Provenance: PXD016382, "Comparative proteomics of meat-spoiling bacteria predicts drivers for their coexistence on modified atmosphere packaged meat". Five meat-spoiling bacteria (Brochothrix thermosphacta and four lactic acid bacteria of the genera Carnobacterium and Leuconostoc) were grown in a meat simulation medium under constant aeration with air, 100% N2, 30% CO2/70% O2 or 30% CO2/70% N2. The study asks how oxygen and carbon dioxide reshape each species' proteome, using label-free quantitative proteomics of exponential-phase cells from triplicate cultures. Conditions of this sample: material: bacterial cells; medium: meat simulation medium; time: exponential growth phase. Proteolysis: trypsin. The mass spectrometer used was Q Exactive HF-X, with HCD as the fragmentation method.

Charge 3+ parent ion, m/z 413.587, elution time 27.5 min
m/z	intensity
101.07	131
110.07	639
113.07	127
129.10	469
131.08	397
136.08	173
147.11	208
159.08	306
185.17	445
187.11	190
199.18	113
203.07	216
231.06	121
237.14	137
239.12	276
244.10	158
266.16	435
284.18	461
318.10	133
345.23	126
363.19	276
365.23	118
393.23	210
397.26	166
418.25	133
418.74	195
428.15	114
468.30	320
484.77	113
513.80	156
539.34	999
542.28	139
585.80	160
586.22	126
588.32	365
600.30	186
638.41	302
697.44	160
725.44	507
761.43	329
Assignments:
147.11,y1 +K
761.43,y7
513.80,y9++ +HK
129.10,y1-H2O
185.17,a2
110.07,Imm-H
Ranked matches:
  LVHKPTGIM(ox)VK (90%)
Formula: C56H99N15O14S
Theoretical neutral mass: 1237.7217 Da
Matched intensity: 22%
Backbone bonds with an ion: 3 of 10
Neutral mass: 1237.739 Da